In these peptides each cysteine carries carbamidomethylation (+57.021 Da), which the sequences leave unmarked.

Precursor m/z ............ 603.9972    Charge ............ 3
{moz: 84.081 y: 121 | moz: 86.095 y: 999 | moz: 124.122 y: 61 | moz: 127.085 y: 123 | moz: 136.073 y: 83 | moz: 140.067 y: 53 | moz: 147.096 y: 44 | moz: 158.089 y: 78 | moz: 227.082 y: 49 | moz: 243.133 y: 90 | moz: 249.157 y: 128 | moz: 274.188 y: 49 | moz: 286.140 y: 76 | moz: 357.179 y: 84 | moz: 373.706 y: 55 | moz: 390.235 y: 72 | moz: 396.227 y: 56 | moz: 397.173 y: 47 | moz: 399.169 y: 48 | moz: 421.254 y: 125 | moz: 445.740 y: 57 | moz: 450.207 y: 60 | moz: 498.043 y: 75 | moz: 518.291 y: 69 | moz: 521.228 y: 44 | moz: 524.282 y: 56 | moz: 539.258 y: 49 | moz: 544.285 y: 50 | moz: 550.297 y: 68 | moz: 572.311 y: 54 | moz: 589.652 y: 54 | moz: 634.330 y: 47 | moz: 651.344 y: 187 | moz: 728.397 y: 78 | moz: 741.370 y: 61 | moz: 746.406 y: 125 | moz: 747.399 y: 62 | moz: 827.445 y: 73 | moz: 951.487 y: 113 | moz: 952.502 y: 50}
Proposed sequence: IYGLDAIIEK(carb)TEFVR (weak, 40%); other (weak, 60%)
Annotation: imm. L/I at 86.095, y_5 at 651.344, a_2 at 249.157, b_7 at 746.406, y_3 at 421.254, y_7 at 951.487, internal IE at 243.133, imm. Y at 136.073, b_7-18 at 728.397, internal GLD at 286.140, y_4 at 550.297, y_2 at 274.188

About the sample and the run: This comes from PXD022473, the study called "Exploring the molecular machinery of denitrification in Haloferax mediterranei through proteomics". Organism of origin: Haloferax mediterranei ATCC 33500. The protease here was trypsin. Fragmentation | CID.